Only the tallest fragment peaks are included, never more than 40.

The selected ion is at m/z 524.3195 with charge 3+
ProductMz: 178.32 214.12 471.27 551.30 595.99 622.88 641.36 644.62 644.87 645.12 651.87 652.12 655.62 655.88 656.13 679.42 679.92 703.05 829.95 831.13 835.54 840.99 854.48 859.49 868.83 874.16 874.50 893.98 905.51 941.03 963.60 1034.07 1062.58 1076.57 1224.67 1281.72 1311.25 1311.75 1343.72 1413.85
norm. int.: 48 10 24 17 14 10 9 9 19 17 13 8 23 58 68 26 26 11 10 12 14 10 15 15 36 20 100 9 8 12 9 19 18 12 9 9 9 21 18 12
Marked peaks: 214.12 [b2]; 622.88 [y11^2]; 679.42 [y12^2]; 679.92 [y12^2 13C]; 1413.85 [c13]
Assignment: NVIINGINIGKLFR
Certainty: possible, 60%
Other contenders: -

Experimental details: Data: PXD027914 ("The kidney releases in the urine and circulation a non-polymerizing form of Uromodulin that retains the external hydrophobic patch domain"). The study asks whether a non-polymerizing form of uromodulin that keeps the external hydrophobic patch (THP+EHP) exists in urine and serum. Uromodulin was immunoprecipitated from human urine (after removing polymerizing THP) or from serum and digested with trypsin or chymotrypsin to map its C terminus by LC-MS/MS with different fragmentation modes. Recorded for this sample: organism: Homo sapiens; method: Orbitrap Fusion Lumos, trypsin digest, EThcD. The enzyme used for digestion was trypsin. Fragmentation | EThcD.